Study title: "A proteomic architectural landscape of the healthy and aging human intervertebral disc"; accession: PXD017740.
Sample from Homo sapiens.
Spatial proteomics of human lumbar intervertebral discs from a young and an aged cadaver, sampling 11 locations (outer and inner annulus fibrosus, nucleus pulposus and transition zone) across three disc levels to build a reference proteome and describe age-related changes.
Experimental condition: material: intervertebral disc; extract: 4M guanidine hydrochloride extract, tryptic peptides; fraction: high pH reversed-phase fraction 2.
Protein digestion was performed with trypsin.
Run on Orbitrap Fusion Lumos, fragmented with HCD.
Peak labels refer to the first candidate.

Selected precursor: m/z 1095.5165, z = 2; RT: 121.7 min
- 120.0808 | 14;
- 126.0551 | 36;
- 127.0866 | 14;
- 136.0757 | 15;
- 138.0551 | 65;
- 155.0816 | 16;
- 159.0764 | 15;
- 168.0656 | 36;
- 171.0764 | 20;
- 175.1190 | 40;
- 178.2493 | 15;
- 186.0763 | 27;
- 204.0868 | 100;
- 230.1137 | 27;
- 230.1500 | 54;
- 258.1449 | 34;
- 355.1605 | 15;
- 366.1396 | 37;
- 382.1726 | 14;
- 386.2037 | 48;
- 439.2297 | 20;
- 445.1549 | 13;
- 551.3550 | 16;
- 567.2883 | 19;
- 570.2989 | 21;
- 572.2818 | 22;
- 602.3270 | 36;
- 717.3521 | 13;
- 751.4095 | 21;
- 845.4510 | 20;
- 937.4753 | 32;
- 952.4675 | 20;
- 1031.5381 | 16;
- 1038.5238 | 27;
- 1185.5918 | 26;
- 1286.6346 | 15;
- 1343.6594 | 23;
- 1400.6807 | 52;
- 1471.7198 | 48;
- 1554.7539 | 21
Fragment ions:
120.0808 imm. F
136.0757 imm. Y
159.0764 internal GT
175.1190 y1
230.1500 a2
258.1449 b2
386.2037 b3
439.2297 y3
567.2883 y4
572.2818 b4
751.4095 y6
937.4753 y8
1038.5238 y9
1185.5918 y10
1286.6346 y11
1343.6594 y12
1400.6807 y13
1471.7198 y14
1554.7539 y15-CH4SO
ID: (+57.02)-SLQWM(+15.99)AGGTFTGEALQYTR
Probability: 65%
Runners-up: another sequence or form (prob. 35%)
Neutral mass: 2189.018 Da